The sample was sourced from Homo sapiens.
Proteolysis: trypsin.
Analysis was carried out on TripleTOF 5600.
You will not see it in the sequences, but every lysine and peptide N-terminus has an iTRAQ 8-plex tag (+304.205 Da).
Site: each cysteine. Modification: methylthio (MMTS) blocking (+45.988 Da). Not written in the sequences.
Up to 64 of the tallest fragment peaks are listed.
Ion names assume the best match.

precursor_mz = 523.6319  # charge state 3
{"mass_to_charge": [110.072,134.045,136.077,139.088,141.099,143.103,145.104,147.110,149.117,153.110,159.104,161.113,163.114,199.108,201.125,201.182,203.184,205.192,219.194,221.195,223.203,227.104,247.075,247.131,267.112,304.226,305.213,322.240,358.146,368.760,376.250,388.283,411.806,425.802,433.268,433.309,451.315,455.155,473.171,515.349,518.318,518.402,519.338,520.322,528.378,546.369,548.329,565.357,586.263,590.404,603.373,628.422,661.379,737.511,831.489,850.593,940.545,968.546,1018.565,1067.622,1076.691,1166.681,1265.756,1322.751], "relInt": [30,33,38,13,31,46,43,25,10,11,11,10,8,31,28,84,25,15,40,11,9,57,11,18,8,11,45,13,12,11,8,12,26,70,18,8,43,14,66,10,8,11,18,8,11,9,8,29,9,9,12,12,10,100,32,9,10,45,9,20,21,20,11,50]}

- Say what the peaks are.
  134.045 y1 +D, 247.131 y2 +I, 737.511 b1 +K, 850.593 b2 +L, 425.802 b2++, 1076.691 b4 +PE, 1322.751 b6 +MD, 358.146 int PEM, 473.171 int PEMD, 305.213 cleaved tag

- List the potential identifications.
  KLPEMDID
Confidence in the match: 98%

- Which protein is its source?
  Heat shock 70 kDa protein 4 (HSPA4, P34932), residues 833 to 840.

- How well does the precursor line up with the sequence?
  Theory gives m/z 523.6320; the error is then -0.1 ppm.

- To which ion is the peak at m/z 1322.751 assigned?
  m/z 1322.751 corresponds to b6, i.e. the first 6 residues (KLPEMD), charge 1+.

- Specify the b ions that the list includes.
  b1, b2, b4 and b6.